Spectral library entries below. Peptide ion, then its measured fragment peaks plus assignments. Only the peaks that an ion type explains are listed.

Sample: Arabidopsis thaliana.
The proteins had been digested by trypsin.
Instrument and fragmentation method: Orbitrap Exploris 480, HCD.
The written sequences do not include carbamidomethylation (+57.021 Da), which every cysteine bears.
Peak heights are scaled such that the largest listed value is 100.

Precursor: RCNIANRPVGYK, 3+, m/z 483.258
129.102: 95 y1-H2O
130.086: 76 y1-NH3
136.076: 86 immonium Y
147.113: 67 y1
310.176: 11 y2
431.182: 30 b3
443.229: 27 b7^2
541.291: 14 b9^2
544.265: 18 b4
561.289: 11 b10-NH3^2
561.792: 13 b10-NH3^2 13C
563.322: 10 y5
569.798: 100 b10^2
651.332: 43 b11^2
Match confidence: secure

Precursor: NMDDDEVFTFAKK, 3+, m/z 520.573
120.081: 100 immonium F
129.102: 73 y1-H2O
147.112: 31 y1
218.096: 19 a2
275.207: 22 y2
346.243: 26 y3
493.309: 18 y4
594.362: 44 y5
741.424: 52 y6
Match confidence: secure

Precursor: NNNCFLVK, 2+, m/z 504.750
120.081: 21 immonium F
129.102: 100 y1-H2O
130.086: 64 y1-NH3
147.113: 89 y1
212.066: 25 b2-NH3
246.181: 32 y2
359.266: 16 y3
666.362: 16 y5
780.404: 15 y6
Match confidence: secure